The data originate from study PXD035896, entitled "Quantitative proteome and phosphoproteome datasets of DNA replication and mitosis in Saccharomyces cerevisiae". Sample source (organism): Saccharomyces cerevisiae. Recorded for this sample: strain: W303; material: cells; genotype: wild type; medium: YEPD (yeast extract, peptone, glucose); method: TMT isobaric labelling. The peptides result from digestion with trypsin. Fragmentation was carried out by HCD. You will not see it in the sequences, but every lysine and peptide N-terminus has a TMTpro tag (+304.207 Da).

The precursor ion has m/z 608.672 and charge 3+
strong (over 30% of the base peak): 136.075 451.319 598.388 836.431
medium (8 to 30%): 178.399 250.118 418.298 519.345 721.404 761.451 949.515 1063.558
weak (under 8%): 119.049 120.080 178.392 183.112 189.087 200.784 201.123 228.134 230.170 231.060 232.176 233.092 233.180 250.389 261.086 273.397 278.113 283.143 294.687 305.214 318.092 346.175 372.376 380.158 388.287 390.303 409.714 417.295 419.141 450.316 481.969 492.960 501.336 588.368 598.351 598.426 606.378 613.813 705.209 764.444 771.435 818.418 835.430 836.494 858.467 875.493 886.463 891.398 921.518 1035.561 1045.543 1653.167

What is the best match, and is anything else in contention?
LTSDDLNYFK
Match probability: 99%

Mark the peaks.
120.080: Imm-F
136.075: Imm-Y
189.087: internal-TS
228.134: internal-LN
231.060: internal-DD
250.118: internal-NY-28
278.113: internal-NY
305.214: tag ion
318.092: internal-SDD
390.303: a1
418.298: b1
419.141: internal-TSDD
451.319: y1
501.336: b2-18
519.345: b2
588.368: b3-18
598.388: y2
606.378: b3
721.404: b4
761.451: y3
818.418: b5-18
836.431: b5
858.467: y4-17
875.493: y4
921.518: a6
949.515: b6
1035.561: a7
1045.543: b7-18
1063.558: b7

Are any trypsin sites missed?
No site was missed.

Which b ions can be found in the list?
b1, b2, b3, b4, b5, b6 and b7.

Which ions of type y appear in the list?
y1, y2, y3 and y4.

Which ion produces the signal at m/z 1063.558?
You are looking at b7 at m/z 1063.558, which corresponds to the first 7 residues (LTSDDLN), charge 1+.